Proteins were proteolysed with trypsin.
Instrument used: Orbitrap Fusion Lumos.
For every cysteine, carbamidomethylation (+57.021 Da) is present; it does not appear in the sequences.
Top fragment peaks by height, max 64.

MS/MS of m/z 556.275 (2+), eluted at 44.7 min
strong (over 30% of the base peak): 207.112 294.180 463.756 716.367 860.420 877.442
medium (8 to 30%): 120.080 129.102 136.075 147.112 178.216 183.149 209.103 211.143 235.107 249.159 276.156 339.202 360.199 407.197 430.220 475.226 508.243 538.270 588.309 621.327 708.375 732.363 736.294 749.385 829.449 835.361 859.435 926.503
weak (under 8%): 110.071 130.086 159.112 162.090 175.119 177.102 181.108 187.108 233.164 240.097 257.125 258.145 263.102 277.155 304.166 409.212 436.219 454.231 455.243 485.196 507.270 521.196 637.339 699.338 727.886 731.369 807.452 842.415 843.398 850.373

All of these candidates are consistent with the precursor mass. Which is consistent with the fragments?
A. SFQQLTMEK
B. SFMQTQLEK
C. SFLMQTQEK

Candidate A. Matched b and y ions per candidate: 8 for A, 4 for B and 4 for C.

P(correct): 99%
Assigned peaks: 147.112: y1+ +K | 276.156: y2+ +E | 407.197: y3+ +M | 508.243: y4+ +T | 621.327: y5+ +L | 749.385: y6+ +Q | 877.442: y7+ +Q | 235.107: b2+ +SF | 129.102: y1-H2O+ | 130.086: y1-NH3+ | 258.145: y2-H2O+ | 731.369: y6-H2O+ | 732.363: y6-NH3+ | 859.435: y7-H2O+ | 860.420: y7-NH3+ | 430.220: y7-H2O++ | 207.112: a2+ | 257.125: int. QQ | 120.080: imm F
Probably mixed in: VSPIQIDGAGR, 2+, precursor 556.81. Ions: 175.119: y1+ | 187.108: b2+ | 360.199: y4+ | 475.226: y5+ | 588.309: y6+ | 716.367: y7+ | 829.449: y8+ | 926.503: y9+